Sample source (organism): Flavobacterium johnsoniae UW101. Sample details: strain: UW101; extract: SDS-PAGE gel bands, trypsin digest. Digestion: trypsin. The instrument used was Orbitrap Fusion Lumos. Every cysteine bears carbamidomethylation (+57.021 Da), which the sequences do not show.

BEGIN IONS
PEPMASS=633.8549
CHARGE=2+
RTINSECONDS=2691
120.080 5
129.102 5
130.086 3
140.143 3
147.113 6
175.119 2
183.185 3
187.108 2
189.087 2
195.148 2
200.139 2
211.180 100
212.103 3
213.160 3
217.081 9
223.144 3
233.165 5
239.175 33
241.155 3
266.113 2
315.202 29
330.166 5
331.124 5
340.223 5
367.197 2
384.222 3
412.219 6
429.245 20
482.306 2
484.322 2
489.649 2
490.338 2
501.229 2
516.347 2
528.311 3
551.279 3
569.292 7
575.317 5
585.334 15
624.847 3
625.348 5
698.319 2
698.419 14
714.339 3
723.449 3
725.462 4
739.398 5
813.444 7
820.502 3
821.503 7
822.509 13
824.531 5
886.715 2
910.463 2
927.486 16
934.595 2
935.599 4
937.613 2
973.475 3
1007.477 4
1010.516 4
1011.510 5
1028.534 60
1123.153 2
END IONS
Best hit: [Delta:H(2)C(2)]-VLTNDLGVNPAK
Probability: 0.75
Precursor neutral mass: 1265.695 Da
Fragment ions: 211.180 = a2; 1028.534 = y10; 239.175 = b2; 315.202 = y3; 429.245 = y4; 927.486 = y9; 585.334 = y6; 698.419 = y7; 569.292 = b5; 813.444 = y8; 147.113 = y1; 412.219 = y4-NH3; 331.124 = internal TND; 739.398 = b7; 625.348 = precursor-NH3++; 1011.510 = y10-NH3; 129.102 = y1-H2O; 340.223 = b3; 1010.516 = y10-H2O; 624.847 = precursor-H2O++; 551.279 = b5-H2O; 384.222 = internal LGVN; 212.103 = internal NP; 528.311 = y5; 130.086 = y1-NH3; 200.139 = y2-H2O; 910.463 = y9-NH3